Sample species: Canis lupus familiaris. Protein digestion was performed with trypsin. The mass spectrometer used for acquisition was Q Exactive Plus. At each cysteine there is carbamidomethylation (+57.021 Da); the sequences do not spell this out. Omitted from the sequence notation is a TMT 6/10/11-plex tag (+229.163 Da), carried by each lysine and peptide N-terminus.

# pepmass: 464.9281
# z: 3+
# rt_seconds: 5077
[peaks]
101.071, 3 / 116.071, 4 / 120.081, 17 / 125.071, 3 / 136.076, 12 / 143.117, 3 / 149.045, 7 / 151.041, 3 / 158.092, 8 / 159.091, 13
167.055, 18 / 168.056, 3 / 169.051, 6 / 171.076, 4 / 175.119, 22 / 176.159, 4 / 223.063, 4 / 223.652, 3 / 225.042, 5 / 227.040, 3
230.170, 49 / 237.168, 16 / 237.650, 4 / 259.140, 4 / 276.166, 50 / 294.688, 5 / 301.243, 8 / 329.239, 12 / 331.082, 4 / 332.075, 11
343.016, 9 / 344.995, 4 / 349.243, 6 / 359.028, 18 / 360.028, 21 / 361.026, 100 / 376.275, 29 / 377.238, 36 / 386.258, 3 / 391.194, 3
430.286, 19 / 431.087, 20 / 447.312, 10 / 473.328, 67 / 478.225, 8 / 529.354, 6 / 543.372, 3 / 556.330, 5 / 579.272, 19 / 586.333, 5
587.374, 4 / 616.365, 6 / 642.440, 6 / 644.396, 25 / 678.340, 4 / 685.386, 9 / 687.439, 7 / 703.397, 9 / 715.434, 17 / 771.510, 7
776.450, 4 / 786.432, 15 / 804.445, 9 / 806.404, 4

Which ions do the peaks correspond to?
175.119	y1 +R
276.166	y2 +T
391.194	y3 +D
478.225	y4 +S
579.272	y5 +T
678.340	y6 +V
806.404	y8 +GA
377.238	b1 +F
587.374	b3 +PL
644.396	b4 +G
715.434	b5 +A
158.092	y1-NH3
259.140	y2-NH3
349.243	a1
687.439	a5
120.081	immonium F
230.170	cleaved tag

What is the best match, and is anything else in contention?
FPLGAVTSDTR [high, 99%]

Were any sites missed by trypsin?
The peptide contains none.

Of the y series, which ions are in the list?
y1, y2, y3, y4, y5, y6 and y8.

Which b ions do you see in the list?
b1, b3, b4 and b5.